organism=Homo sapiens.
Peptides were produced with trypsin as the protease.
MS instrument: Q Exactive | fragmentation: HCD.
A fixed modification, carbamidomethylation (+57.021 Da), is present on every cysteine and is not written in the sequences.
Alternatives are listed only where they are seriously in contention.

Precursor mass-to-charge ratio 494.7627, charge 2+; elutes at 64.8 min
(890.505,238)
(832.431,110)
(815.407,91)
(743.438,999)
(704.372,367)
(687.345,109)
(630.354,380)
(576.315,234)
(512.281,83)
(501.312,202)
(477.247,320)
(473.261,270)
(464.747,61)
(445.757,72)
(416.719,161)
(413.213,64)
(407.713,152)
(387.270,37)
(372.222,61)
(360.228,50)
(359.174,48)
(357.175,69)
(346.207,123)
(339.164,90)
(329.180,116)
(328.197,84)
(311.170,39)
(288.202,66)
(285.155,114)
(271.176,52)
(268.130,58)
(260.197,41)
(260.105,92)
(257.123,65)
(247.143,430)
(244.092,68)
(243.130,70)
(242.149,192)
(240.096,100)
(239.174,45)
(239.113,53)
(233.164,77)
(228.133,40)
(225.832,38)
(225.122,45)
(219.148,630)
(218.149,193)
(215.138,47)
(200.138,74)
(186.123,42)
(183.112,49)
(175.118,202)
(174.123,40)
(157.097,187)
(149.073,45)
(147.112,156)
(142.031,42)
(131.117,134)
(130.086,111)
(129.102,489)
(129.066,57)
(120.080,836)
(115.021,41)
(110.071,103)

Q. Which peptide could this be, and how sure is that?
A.
* (carb)-LQQVMQAK | highly likely, 90%

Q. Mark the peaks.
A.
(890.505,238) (none)
(832.431,110) (y7)
(815.407,91) (y7-NH3)
(743.438,999) (none)
(704.372,367) (y6)
(687.345,109) (y6-NH3)
(630.354,380) (none)
(576.315,234) (y5)
(512.281,83) (b4)
(501.312,202) (none)
(477.247,320) (y4)
(473.261,270) (none)
(464.747,61) (none)
(445.757,72) (none)
(416.719,161) (y7^2)
(413.213,64) (b3)
(407.713,152) (none)
(387.270,37) (none)
(372.222,61) (none)
(360.228,50) (none)
(359.174,48) (internal QVM)
(357.175,69) (none)
(346.207,123) (y3)
(339.164,90) (none)
(329.180,116) (y3-NH3)
(328.197,84) (y3-H2O)
(311.170,39) (none)
(288.202,66) (none)
(285.155,114) (b2)
(271.176,52) (none)
(268.130,58) (b2-NH3)
(260.197,41) (none)
(260.105,92) (none)
(257.123,65) (none)
(247.143,430) (none)
(244.092,68) (none)
(243.130,70) (none)
(242.149,192) (none)
(240.096,100) (none)
(239.174,45) (none)
(239.113,53) (none)
(233.164,77) (none)
(228.133,40) (none)
(225.832,38) (none)
(225.122,45) (none)
(219.148,630) (none)
(218.149,193) (y2)
(215.138,47) (none)
(200.138,74) (y2-H2O)
(186.123,42) (none)
(183.112,49) (none)
(175.118,202) (none)
(174.123,40) (none)
(157.097,187) (b1)
(149.073,45) (none)
(147.112,156) (y1)
(142.031,42) (none)
(131.117,134) (none)
(130.086,111) (y1-NH3)
(129.102,489) (a1)
(129.066,57) (none)
(120.080,836) (none)
(115.021,41) (none)
(110.071,103) (none)

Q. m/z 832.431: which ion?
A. The peak at m/z 832.431 belongs to y7, i.e. the last 7 residues (QQVMQAK), charge 1+.

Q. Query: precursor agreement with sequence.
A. Error -6.4 ppm vs. calculated m/z 494.7659.